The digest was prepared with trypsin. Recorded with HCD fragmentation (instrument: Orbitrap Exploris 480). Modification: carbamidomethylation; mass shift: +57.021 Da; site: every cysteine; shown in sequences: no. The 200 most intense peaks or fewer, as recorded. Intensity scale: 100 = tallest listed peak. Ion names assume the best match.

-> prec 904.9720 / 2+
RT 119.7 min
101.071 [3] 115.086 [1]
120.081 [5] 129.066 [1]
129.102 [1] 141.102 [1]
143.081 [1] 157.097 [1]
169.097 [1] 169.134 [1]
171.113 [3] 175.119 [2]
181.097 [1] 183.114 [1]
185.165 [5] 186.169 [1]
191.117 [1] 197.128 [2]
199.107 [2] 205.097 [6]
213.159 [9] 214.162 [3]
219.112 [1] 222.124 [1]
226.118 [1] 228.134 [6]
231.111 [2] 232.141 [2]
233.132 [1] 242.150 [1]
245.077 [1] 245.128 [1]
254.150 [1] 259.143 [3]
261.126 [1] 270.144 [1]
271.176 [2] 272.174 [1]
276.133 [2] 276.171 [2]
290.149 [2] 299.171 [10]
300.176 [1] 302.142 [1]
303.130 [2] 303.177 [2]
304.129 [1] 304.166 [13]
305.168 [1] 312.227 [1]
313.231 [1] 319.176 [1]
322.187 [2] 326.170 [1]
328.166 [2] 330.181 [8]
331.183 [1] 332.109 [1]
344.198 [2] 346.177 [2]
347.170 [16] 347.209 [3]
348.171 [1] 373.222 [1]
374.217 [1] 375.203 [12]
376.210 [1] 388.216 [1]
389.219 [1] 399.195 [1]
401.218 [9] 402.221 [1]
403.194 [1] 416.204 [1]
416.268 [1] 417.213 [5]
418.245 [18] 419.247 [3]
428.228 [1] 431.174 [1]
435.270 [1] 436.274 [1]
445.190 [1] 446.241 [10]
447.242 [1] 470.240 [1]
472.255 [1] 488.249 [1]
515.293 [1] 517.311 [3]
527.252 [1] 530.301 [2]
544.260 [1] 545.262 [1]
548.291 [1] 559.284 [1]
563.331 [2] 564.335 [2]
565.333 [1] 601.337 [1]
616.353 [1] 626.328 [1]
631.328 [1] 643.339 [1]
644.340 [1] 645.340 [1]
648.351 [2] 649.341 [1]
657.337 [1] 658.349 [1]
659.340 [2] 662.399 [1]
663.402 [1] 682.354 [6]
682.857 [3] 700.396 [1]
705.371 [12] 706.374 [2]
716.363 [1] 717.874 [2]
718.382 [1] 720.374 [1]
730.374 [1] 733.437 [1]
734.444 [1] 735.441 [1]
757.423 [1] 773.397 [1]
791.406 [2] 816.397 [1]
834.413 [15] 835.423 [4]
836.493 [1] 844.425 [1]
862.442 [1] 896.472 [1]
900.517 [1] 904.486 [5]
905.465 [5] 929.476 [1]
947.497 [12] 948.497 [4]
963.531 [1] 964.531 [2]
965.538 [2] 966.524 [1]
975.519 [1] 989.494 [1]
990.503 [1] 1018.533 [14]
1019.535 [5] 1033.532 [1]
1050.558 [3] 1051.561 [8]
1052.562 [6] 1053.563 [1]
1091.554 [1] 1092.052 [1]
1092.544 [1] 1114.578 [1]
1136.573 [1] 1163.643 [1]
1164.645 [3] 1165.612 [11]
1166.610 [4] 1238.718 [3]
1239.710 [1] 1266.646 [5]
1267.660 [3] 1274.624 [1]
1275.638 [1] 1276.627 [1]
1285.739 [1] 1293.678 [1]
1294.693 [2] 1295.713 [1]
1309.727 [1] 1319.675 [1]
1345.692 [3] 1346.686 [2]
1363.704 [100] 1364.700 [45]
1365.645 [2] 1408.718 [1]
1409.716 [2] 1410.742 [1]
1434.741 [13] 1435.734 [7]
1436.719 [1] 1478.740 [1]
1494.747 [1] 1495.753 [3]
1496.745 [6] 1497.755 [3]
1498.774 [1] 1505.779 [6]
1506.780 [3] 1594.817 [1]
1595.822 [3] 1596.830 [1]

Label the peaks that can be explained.
- y1 +R, 175.119
- y2 +G, 232.141
- y3 +A, 303.177
- y5 +TL, 517.311
- y6 +M, 648.351
- y7 +G, 705.371
- y8 +E, 834.413
- y9 +I, 947.497
- y10 +A, 1018.533
- y11 +F, 1165.612
- y12 +T, 1266.646
- y13 +P, 1363.704
- y13^2, 682.354
- y14 +A, 1434.741
- y14^2, 717.874
- y15 +A, 1505.779
- b2 +FG, 205.097
- b3 +V, 304.166
- b4 +A, 375.203
- b5 +A, 446.241
- b7 +PT, 644.340
- b8 +F, 791.406
- b9 +A, 862.442
- b10 +I, 975.519
- y6-NH3, 631.328
- y8-H2O, 816.397
- y13-H2O, 1345.692
- b5-H2O, 428.228
- b7-H2O, 626.328
- b8-H2O, 773.397
- b13-H2O, 1274.624
- a3, 276.171
- a4, 347.209
- a5, 418.245
- int(AG-CO), 101.071
- int(AA-CO), 115.086
- int(AG), 129.066
- int(GV-CO), 129.102
- int(AP-CO), 141.102
- int(AA), 143.081
- int(GV), 157.097
- int(AP), 169.097
- int(VA), 171.113
- int(PT-H2O), 181.097
- int(FA-CO), 191.117
- int(PT), 199.107
- int(FA), 219.112
- int(GVA), 228.134
- int(VAA), 242.150
- int(APT), 270.144
- int(GVAA), 299.171
- int(PTF-H2O), 328.166
- int(PTF), 346.177
- int(APTF), 417.213
- int(PTFAI), 530.301
- int(PTFAIE), 659.340
- imm F, 120.081
- int(GVAA)+i, 300.176
- b3+i, 305.168
- b4+i, 376.210
- a5+i, 419.247
- b5+i, 447.242
- b7+i, 645.340
- y13^2+i, 682.857
- y7+i, 706.374
- y14^2+i, 718.382
- y8+i, 835.423
- y9+i, 948.497
- y10+i, 1019.535
- y11+i, 1166.610
- y12+i, 1267.660
- b13-H2O+i, 1275.638
- y13-H2O+i, 1346.686
- y13+i, 1364.700
- y14+i, 1435.734
- y15+i, 1506.780

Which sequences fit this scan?
FGVAAPTFAIEGMTLAGR [very strong]
Likely interfering peptide: VLVSDELSETAVQIFR, charge 2, m/z 903.49; its peaks: b2 213.159, b3 312.227, y2 322.187, y3 435.270, y4 563.331, y5 662.399, y6 733.437, y8 963.531, y9 1050.558, y10 1163.643, y13 1494.747